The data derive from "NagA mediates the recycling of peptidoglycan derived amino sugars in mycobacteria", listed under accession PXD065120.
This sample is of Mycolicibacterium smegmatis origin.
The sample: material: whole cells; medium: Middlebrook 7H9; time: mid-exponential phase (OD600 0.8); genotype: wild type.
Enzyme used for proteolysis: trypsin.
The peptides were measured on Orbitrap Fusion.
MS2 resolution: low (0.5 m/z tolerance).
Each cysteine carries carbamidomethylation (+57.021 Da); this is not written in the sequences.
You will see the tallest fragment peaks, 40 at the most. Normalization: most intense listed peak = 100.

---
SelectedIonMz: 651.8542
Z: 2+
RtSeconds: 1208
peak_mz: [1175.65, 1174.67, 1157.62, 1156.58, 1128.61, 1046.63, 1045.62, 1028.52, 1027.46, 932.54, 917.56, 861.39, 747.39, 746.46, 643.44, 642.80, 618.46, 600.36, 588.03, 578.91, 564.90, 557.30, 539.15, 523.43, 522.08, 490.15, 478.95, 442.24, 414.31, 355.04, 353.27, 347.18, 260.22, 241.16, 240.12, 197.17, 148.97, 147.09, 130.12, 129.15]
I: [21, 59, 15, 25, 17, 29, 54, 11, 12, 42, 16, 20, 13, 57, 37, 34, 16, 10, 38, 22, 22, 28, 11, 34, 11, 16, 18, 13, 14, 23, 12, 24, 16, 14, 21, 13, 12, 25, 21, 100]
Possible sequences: {"KELADQRDSLK": "99%"}
Modifications: none | Molecular formula: C54H95N17O20 | Theoretical neutral mass: 1301.6939 Da | Cleavages seen: 9 of 10 | From protein: Serine hydroxymethyltransferase (glyA, A0R2V7) | Location: 48-58 | Measured neutral mass: 1301.694 Da | Order not shown by the fragments: R7-D8
Assigned peaks:
129.15  y1-H2O
147.09  y1
240.12  b2-H2O
260.22  y2
347.18  y3
353.27  b3-H2O
414.31  a4
442.24  b4
478.95  b8++
523.43  y9++
557.30  b5
578.91  b10++ or y10-H2O++
588.03  y10++
600.36  y5-H2O
618.46  y5
642.80  precursor-H2O++
746.46  y6
747.39  y6 isotope
861.39  y7
932.54  y8
1045.62  y9
1046.63  y9 isotope
1128.61  a10
1156.58  b10
1174.67  y10
1175.65  y10 isotope